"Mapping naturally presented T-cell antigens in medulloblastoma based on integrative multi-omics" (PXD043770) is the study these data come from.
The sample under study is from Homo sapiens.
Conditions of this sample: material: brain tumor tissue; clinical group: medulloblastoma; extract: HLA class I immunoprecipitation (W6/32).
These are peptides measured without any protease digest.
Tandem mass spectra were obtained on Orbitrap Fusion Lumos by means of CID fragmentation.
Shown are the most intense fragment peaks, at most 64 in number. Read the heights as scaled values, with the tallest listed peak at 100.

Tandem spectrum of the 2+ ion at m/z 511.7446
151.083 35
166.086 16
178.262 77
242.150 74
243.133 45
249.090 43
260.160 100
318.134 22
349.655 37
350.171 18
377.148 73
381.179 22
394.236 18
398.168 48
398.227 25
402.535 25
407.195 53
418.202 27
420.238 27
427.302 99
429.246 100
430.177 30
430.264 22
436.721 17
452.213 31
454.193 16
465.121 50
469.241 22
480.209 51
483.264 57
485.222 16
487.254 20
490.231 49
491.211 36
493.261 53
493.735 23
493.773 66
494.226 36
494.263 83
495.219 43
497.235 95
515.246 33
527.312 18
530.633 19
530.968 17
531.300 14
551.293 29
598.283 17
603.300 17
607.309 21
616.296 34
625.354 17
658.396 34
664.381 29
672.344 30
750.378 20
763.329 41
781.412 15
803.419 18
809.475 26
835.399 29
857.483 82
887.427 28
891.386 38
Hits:
1) ETANVTM(+15.99)QL (99%)
Modifications: oxidation on M7
Elemental formula: C41H71N11O17S
Calculated monoisotopic mass: 1021.4750 Da
Mass error: -0.4 ppm
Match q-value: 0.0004
Protein: Placenta growth factor (PGF, P49763)
Precursor neutral mass: 1021.475 Da
Fragment ions:
y2-18	242.150
y2-17	243.133
y2	260.160
TM(+15.99)Q internal	377.148
b4-18	398.168
y3	407.195
a5	487.254
y4-18	490.231
y4-17	491.211
b5-18	497.235
b5	515.246
b6-18	598.283
y5	607.309
b6	616.296
b7	763.329
b8	891.386